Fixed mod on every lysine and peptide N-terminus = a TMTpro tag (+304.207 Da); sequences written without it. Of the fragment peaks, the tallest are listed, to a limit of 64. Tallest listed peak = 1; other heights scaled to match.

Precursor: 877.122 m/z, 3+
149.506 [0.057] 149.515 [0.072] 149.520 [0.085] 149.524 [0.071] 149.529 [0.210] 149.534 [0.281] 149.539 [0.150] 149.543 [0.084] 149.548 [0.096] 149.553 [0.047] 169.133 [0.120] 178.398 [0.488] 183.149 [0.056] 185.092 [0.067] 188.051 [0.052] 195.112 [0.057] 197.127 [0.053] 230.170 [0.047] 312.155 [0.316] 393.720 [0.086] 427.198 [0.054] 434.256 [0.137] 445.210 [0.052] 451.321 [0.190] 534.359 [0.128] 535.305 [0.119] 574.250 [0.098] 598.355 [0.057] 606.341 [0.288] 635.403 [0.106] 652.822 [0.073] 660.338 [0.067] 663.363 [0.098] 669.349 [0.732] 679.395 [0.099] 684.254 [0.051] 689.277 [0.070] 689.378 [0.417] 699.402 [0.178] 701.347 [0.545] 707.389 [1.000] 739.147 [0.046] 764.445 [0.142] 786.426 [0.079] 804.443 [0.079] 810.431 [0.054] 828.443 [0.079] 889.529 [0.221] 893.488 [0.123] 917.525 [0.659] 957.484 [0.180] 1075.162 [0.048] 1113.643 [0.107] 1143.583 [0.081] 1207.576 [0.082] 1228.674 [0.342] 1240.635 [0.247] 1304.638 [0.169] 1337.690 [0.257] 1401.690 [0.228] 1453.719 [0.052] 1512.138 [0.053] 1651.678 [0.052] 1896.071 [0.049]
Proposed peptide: ETATPLPVDPPSYEETM(+15.99)K
Assignment confidence: secure
Modifications: oxidation on M17
Chemical formula: C104[13C]14H187N21[15N]4O39S
Theoretical neutral mass: 2628.3490 Da
Share of listed intensity explained: 76%
Bond coverage: 15 of 17
Protein match: Uncharacterized protein YDR461C-A (YDR461C-A, Q2V2P7)
Protein's organism: Saccharomyces cerevisiae
Residues whose order the peaks leave open: P7-V8, S12-Y13
Annotation: int PV-CO (169.133), int PS (185.092), int PP (195.112), int PV (197.127), int PVD (312.155), b1+ (434.256), int PPSY (445.210), y1+ (451.321), y2-CH4SO+ (534.359), b2+ (535.305), int PPSYE (574.250), y2+ (598.355), b3+ (606.341), y3-CH4SO+ (635.403), y8++ (652.822), y9-CH4SO++ (669.349), a4+ (679.395), b4-H2O+ (689.378), y3+ (699.402), y9++ (701.347), b4+ (707.389), y4-CH4SO+ (764.445), b5-H2O+ (786.426), b5+ (804.443), y4-H2O+ (810.431), y4+ (828.443), a6+ (889.529), y5-CH4SO+ (893.488), b6+ (917.525), y5+ (957.484), b8+ (1113.643), y7-CH4SO+ (1143.583), y7+ (1207.576), b9+ (1228.674), y8-CH4SO+ (1240.635), y8+ (1304.638), y9-CH4SO+ (1337.690), y9+ (1401.690)

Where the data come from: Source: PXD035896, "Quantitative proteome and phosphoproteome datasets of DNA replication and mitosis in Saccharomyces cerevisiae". Derived from Saccharomyces cerevisiae. Experimental condition: strain: W303; material: cells; genotype: wild type; medium: YEPD (yeast extract, peptone, glucose); method: TMT isobaric labelling. Peptides were produced with trypsin as the protease. Precursor fragmentation: HCD.